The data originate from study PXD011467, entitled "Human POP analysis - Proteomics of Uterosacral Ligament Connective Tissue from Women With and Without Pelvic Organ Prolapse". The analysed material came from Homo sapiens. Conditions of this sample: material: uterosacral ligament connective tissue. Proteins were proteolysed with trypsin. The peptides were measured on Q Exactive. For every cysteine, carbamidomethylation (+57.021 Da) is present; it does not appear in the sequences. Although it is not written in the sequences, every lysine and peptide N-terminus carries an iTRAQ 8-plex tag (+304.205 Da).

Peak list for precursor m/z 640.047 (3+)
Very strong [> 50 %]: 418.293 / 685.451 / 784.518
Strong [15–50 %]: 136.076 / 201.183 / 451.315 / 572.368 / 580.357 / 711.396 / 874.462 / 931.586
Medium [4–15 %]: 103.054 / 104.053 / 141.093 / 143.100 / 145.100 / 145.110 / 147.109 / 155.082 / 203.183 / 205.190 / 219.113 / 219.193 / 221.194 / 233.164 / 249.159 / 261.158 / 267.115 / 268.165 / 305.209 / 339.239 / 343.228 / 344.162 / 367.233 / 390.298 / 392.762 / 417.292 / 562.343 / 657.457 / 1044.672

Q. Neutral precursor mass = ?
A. Mass (neutral) 1917.119 Da, computed as (m/z − 1.00728) × 3.

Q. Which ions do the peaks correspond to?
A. 104.053: immonium M | 136.076: immonium Y | 155.082: int. PG | 233.164: int. FL-28 | 261.158: int. FL | 268.165: int. PGL | 305.209: whole tag | 367.233: int. PGLV | 390.298: a(1) | 418.293: b(1) | 451.315: y(1) | 562.343: y(2)-18 | 572.368: b(3) | 580.357: y(2) | 657.457: a(4) | 685.451: b(4) | 711.396: y(3) | 784.518: b(5) | 874.462: y(4) | 931.586: b(6) | 1044.672: b(7)

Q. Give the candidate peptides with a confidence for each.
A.
1. LPGLVFLYMEK (high)

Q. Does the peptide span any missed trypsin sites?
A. It has none.